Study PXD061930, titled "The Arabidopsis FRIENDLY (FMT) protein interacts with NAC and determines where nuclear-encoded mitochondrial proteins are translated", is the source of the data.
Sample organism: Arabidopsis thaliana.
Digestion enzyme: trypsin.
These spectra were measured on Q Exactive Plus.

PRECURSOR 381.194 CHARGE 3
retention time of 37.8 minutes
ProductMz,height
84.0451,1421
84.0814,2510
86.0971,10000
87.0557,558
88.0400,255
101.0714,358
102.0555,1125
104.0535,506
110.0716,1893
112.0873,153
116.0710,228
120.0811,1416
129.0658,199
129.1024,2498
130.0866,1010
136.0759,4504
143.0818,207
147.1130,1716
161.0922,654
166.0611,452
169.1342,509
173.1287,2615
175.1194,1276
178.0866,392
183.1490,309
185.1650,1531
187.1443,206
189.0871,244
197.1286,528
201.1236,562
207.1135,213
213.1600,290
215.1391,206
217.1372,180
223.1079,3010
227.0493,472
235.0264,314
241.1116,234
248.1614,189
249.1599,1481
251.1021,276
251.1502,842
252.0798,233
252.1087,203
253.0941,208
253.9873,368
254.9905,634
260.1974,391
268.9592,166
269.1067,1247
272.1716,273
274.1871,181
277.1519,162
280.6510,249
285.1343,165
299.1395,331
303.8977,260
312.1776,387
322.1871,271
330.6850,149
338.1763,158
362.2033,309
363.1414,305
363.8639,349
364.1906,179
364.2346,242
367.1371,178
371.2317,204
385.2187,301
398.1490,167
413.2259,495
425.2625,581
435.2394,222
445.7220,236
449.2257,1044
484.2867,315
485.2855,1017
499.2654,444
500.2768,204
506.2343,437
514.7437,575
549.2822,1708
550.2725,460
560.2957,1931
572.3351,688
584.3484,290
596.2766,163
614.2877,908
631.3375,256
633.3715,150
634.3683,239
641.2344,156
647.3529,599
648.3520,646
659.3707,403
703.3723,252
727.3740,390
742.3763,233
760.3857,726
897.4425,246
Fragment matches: 147.1130 = y1 +K, 260.1974 = y2 +L, 631.3375 = y5 +NEQ, 760.3857 = y6 +E, 897.4425 = y7 +H, 449.2257 = y7 2+, 514.7437 = y8 2+ +M, 129.1024 = y1-H2O, 130.0866 = y1-NH3, 371.2317 = y3-NH3, 500.2768 = y4-NH3, 742.3763 = y6-H2O, 506.2343 = y8-NH3 2+, 217.1372 = a2, 398.1490 = MHE internal, 84.0451 = Imm-E-H2O, 84.0814 = Imm-K-NH3, 86.0971 = Imm-L/I, 87.0557 = Imm-N, 101.0714 = Imm-Q, 102.0555 = Imm-E, 104.0535 = Imm-M, 110.0716 = Imm-H
First choice: LMHENEQLK (0.99)
Modified residues: none
Molecular formula: C48H80N14O16S
Intensity explained: 39%
Stretches of unproven order: N5-Q7
Probable second peptide in the scan: SYYIDHNTK [z=3] - 248.1614 = y2, 251.1021 = b2, 362.2033 = y3, 499.2654 = y4, 614.2877 = y5, 727.3740 = y6